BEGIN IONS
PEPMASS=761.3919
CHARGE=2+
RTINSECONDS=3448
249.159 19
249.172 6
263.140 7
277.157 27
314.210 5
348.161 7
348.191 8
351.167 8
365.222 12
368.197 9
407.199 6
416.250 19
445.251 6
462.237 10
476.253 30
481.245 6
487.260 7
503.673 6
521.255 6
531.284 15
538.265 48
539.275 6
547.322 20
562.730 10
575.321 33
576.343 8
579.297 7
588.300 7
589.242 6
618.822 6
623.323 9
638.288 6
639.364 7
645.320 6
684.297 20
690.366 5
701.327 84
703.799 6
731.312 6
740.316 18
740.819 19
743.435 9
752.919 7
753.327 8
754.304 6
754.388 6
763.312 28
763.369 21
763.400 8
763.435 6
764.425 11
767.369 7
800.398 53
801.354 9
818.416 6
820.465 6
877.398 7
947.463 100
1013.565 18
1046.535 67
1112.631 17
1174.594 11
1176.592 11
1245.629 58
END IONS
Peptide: YIAQVFVYGNGYK (prob. 0.99)
Modifications: none
Elemental formula: C74H104N16O19
Calculated monoisotopic mass: 1520.7664 Da
Intensity explained: 59%
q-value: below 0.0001
Precursor neutral mass: 1520.769 Da
Stretches of unproven order: Y1-I2, N10-K13
Marked peaks:
249.159: a2
263.140: VY internal
277.157: b2
348.191: b3
351.167: y6 2+
476.253: b4
481.245: y4
538.265: y5
547.322: a5
575.321: b5
623.323: y11 2+
684.297: y6-NH3
701.327: y6
800.398: y7
947.463: y8
1046.535: y9
1174.594: y10
1245.629: y11

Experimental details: The analysed material came from Adineta vaga. Sample details: material: whole animal soluble protein extract. Enzyme used for proteolysis: trypsin. Acquired on timsTOF Pro.